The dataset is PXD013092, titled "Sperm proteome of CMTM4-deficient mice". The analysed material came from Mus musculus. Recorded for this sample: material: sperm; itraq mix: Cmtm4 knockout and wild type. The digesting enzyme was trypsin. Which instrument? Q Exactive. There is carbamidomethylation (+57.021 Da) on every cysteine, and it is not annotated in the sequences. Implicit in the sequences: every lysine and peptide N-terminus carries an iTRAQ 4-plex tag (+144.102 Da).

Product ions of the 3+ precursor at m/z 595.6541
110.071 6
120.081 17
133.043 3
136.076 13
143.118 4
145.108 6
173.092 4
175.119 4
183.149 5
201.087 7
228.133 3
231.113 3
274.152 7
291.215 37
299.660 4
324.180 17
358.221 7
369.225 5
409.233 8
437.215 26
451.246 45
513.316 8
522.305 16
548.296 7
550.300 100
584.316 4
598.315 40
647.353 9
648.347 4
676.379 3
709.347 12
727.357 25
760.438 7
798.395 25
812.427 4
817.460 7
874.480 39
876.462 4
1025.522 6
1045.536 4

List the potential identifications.
EYLPIGGLAEFCK [0.99]

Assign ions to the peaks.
[(550.300, "b3"), (451.246, "y2"), (598.315, "y3"), (874.480, "b7"), (291.215, "y1"), (437.215, "b2"), (798.395, "y5"), (727.357, "y4"), (120.081, "immonium F"), (522.305, "a3"), (136.076, "immonium Y"), (709.347, "y4-H2O"), (647.353, "b4"), (760.438, "b5"), (817.460, "b6"), (201.087, "int. AE"), (274.152, "b1"), (145.108, "intact tag"), (1025.522, "y8"), (173.092, "int. AE-CO"), (299.660, "y3(2+)"), (133.043, "immonium C(cam)"), (228.133, "int. IGG")]

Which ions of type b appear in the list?
b1, b2, b3, b4, b5, b6 and b7.